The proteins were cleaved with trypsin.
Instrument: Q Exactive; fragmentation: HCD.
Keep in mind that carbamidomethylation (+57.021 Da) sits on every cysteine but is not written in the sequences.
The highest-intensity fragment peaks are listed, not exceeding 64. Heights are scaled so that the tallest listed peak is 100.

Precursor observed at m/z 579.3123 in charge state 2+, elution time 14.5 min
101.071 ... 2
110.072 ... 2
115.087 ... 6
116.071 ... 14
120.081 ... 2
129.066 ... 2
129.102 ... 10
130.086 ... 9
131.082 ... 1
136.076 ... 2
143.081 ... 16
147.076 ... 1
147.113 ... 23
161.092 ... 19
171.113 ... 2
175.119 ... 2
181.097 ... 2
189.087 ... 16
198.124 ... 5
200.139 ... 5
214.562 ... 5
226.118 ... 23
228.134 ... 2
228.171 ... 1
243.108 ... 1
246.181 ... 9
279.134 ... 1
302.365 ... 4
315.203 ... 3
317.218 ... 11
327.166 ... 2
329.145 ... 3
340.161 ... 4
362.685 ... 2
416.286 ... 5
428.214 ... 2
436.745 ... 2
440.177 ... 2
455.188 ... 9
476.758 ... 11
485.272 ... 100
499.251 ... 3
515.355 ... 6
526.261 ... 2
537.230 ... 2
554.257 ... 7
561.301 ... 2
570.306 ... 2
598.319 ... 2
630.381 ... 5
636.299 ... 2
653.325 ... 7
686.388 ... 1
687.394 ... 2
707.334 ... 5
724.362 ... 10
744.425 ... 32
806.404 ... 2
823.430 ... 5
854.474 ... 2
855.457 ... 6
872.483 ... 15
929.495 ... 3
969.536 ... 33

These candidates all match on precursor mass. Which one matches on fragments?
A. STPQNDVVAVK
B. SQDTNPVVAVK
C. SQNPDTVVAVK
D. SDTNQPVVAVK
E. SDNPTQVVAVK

Answer: A
b and y ions matched in the spectrum: 12 for A, 5 for B, 5 for C, 5 for D and 5 for E.

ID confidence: 99%
Fragment assignments: y_9^2 = 485.272; y_9 = 969.536; y_7 = 744.425; int PQ = 226.118; y_1 = 147.113; a_2 = 161.092; b_2 = 189.087; y_8 = 872.483; y_9-NH3^2 = 476.758; y_3 = 317.218; y_1-H2O = 129.102; int PQND = 455.188; y_1-NH3 = 130.086; y_2 = 246.181; int PQNDV = 554.257; int PQNDVV = 653.325; y_8-NH3 = 855.457; y_5 = 515.355; int PQ-CO = 198.124; y_4 = 416.286; y_6 = 630.381; int PQN = 340.161; int NDV = 329.145; y_8^2 = 436.745; y_8-H2O = 854.474; p-H2O^2 = 570.306; int NDVV = 428.214; int TPQ = 327.166; int VA = 171.113; immonium Q = 101.071; y_2-H2O = 228.171; int QN = 243.108